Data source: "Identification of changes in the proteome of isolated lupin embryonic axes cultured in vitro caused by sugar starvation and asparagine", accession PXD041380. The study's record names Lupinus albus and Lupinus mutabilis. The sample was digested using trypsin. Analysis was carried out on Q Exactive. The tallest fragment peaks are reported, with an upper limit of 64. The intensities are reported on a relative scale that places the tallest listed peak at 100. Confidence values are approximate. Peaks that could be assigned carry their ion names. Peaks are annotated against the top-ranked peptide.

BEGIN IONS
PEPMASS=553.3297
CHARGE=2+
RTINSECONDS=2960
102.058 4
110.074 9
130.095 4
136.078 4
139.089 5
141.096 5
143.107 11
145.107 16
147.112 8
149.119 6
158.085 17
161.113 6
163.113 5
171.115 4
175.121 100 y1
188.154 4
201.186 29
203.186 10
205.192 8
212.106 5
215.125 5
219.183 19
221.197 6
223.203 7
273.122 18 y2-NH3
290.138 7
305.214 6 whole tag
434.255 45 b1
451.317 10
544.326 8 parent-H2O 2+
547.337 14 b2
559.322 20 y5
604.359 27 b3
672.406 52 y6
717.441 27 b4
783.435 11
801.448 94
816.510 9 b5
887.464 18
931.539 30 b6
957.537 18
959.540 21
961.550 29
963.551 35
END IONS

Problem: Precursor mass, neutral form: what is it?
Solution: Subtract 1.00728 from the m/z and multiply the result by 2: 1104.645 Da.

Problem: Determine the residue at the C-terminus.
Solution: Arginine [R].

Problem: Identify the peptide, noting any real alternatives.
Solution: {"(itraq8)-ELGLVDR": "secure, 98%"}

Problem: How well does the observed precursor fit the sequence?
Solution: The error is +0.2 ppm, given a calculated m/z of 553.3296.

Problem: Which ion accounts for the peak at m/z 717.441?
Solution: The ion at m/z 717.441 is b4, corresponding to the first 4 residues (ELGL), charge 1+.